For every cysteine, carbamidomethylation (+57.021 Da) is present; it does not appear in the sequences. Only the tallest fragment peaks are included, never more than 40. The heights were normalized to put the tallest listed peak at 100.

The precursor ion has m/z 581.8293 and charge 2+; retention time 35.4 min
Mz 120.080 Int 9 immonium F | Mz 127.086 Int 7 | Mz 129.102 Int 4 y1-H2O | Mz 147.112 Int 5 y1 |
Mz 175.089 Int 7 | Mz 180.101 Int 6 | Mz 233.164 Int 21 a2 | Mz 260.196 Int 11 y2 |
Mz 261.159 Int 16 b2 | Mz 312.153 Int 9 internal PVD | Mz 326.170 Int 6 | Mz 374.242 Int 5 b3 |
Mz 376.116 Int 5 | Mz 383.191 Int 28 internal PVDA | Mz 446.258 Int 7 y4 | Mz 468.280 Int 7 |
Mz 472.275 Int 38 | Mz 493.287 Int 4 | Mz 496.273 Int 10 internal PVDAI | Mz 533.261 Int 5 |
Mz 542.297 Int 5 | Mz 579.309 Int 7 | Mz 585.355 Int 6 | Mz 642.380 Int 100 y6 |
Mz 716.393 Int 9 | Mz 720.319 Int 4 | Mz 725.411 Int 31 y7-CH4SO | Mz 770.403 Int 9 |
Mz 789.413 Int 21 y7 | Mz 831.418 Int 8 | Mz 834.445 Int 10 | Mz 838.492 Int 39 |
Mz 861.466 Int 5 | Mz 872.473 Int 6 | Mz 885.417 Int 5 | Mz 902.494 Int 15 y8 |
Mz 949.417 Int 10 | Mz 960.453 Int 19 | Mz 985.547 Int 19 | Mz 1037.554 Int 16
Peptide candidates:
  IFLM[+15.9949]PVDAIK - 99%
Precursor mass error: -2.3 ppm
Explained intensity: 53%
Backbone bonds with an ion: 6 of 9
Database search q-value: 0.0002
Residues whose order the peaks leave open: I1-F2, P5-V6, D7-A8

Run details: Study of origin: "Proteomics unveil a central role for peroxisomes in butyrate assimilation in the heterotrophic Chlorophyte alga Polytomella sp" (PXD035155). Source species: Polytomella sp. SAG 198.80. Sample conditions: strain: SAG 198.80; material: cells; medium: HBP medium with butyrate (1 gC/L); time: exponential growth phase. The protease here was trypsin. The instrument was Q Exactive HF.